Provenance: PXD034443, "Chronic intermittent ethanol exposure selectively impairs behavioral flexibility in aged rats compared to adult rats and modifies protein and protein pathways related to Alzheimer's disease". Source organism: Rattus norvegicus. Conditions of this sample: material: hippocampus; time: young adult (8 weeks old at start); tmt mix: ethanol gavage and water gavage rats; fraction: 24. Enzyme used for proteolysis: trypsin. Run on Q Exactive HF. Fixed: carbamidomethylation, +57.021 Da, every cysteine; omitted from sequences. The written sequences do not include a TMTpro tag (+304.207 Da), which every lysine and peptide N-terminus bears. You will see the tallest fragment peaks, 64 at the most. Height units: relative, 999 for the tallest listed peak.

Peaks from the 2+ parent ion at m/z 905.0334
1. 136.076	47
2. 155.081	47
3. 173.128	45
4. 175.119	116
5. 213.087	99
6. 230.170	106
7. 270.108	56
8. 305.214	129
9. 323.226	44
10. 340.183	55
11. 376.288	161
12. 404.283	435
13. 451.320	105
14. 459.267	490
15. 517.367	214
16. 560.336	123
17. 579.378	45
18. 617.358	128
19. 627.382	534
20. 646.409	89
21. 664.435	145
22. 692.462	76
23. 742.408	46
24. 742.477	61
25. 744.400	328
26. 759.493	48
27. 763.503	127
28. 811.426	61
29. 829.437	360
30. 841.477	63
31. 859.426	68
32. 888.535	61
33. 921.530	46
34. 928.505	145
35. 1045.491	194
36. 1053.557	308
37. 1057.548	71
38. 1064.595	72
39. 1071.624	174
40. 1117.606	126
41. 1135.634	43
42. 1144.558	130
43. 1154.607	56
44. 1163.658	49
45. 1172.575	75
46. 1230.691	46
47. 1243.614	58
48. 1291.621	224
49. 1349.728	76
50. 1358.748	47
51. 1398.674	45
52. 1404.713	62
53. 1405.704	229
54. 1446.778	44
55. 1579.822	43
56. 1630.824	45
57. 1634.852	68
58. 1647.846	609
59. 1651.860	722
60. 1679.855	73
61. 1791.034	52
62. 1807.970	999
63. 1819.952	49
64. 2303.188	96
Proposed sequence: VLELENDLQK (99%)
Chemical formula: C68[13C]14H139N15[15N]4O25 | Monoisotopic mass: 1808.0541 Da | Error: -1.0 ppm | Explained intensity: 17% | Backbone bonds with an ion: 8 of 9 | Observed mass: 1808.052 Da | Order not shown by the fragments: N6-D7
Marked peaks: 305.214 = intact tag, 376.288 = a(1), 404.283 = b(1), 451.320 = y(1), 517.367 = b(2), 579.378 = y(2), 646.409 = b(3), 692.462 = y(3), 759.493 = b(4), 888.535 = b(5), 921.530 = y(5), 1117.606 = b(7), 1163.658 = y(7), 1230.691 = b(8), 1358.748 = b(9)